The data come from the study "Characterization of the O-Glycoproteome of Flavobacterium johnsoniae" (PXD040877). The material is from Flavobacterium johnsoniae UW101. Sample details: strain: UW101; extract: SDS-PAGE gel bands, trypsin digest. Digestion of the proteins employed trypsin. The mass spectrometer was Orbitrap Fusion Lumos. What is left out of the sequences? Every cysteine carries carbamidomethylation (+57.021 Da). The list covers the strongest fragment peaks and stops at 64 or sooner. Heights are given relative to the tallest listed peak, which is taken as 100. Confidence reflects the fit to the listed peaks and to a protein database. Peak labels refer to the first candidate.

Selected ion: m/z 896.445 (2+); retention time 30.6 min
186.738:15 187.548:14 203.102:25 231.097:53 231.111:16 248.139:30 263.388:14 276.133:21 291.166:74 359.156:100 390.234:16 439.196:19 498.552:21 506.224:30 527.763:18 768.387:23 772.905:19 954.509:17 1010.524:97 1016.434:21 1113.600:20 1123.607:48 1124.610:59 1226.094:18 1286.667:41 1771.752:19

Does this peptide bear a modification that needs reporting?
No modification to report.

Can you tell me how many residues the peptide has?
The peptide is 16 residues long.

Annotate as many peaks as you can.
- 291.166: y3 +SGK
- 390.234: y4 +V
- 768.387: y7 +YNT
- 1010.524: y10 +GGK
- 1123.607: y11 +L
- 1286.667: y12 +Y
- 231.097: b2 +TE
- 359.156: b3 +Q
- 506.224: b4 +F
- 203.102: a2
- 248.139: internal QF-CO
- 276.133: internal QF
- 439.196: internal QFY
- 1124.610: y11 iso1

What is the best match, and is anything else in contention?
TEQFYLGGKYNTVSGK (0.99)

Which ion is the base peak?
The ion b3 gives the peak at m/z 359.156; it corresponds to the first 3 residues (TEQ), charge 1+.

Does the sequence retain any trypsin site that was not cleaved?
1 in total, after K9.